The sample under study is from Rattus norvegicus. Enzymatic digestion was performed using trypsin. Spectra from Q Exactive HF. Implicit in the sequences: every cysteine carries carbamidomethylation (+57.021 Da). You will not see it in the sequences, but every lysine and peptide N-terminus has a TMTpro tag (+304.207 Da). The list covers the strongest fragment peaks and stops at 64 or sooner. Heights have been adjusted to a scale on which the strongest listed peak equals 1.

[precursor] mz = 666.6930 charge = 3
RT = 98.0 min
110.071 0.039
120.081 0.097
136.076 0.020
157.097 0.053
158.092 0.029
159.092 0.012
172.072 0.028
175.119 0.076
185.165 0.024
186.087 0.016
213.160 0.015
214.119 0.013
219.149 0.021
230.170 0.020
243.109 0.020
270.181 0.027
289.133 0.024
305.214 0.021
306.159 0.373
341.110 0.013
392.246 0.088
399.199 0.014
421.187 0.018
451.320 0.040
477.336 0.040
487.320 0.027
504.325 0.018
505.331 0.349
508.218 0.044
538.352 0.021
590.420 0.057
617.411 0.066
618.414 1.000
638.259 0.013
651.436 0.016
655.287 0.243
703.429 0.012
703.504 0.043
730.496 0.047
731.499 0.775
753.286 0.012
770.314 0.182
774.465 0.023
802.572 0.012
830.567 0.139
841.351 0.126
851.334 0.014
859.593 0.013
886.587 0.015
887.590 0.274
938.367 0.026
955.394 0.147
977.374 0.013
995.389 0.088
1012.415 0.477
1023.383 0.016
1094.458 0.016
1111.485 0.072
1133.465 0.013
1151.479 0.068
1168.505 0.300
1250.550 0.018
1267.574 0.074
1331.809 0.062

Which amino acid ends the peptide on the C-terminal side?
It is arginine (R).

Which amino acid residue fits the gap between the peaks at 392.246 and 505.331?
Delta = 113.085; match: leucine or isoleucine (L/I) (residue mass 113.084).

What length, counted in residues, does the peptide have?
Peptide length = 16 residues.

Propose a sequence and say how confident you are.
{"SIIIVGVGNADFSDMR": 0.99}

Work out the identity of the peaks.
120.08 -> imm. F, 157.10 -> int. VG, 158.09 -> y1-NH3, 172.07 -> int. GN, 175.12 -> y1, 185.17 -> int. IV-CO, 186.09 -> int. NA, 213.16 -> int. IV, 214.12 -> int. GVG, 243.11 -> int. GNA, 270.18 -> int. IVG, 289.13 -> y2-NH3, 305.21 -> whole tag, 306.16 -> y2, 392.25 -> b1, 421.19 -> y3, 477.34 -> a2, 487.32 -> b2-H2O, 505.33 -> b2, 508.22 -> y4, 590.42 -> a3, 618.41 -> b3, 638.26 -> y5-NH3, 655.29 -> y5, 703.50 -> a4, 731.50 -> b4, 753.29 -> y6-NH3, 770.31 -> y6, 802.57 -> a5, 830.57 -> b5, 841.35 -> y7, 859.59 -> a6, 887.59 -> b6, 938.37 -> y8-NH3, 955.39 -> y8, 995.39 -> y9-NH3, 1012.42 -> y9, 1094.46 -> y10-NH3, 1111.49 -> y10, 1151.48 -> y11-NH3, 1168.51 -> y11, 1250.55 -> y12-NH3, 1267.57 -> y12